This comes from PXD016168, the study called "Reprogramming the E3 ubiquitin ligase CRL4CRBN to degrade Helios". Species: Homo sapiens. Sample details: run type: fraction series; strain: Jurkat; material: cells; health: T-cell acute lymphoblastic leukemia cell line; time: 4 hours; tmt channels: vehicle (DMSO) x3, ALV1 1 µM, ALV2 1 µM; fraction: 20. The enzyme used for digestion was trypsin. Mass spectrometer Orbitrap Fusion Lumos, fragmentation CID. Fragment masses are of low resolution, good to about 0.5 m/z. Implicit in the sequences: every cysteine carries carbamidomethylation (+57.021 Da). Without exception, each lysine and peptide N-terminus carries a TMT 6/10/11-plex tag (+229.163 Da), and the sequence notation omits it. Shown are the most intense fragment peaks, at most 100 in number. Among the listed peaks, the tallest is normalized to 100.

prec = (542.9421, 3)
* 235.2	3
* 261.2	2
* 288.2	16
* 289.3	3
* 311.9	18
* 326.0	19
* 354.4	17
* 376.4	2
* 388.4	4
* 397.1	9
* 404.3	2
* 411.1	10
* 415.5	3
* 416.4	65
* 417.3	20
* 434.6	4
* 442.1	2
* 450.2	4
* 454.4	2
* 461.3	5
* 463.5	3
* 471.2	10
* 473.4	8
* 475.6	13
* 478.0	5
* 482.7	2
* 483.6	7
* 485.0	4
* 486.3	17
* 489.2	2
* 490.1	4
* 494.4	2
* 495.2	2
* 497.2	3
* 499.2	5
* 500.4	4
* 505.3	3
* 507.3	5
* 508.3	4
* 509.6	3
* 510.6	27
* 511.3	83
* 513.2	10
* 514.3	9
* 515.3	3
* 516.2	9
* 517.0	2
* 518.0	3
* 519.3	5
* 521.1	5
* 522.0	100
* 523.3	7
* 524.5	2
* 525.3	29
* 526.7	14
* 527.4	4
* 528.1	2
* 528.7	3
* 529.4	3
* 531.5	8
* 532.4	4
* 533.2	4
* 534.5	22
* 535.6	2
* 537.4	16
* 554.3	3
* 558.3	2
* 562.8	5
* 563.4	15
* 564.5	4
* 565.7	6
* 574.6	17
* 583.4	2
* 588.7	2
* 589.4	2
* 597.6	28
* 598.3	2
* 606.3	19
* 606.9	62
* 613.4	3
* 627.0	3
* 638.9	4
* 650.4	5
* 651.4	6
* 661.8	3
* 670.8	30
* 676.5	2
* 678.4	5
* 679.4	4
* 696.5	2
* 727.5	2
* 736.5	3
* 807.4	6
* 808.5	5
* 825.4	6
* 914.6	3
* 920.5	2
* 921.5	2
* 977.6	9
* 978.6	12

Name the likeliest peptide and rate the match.
- GEPHGLENM(ox)ELR [almost certain]

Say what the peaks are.
288.2 = y2, 678.4 = y5, 807.4 = y6, 920.5 = y7, 977.6 = y8, 416.4 = b2, 513.2 = b3, 650.4 = b4, 326.0 = b4²⁺, 354.4 = b5²⁺, 411.1 = b6²⁺, 475.6 = b7²⁺, 606.3 = y10²⁺ or b9²⁺, 670.8 = y11²⁺ or b10²⁺, 537.4 = precursor-H2O³⁺

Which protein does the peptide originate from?
RE1-silencing transcription factor (REST, Q13127), residues 101 to 112.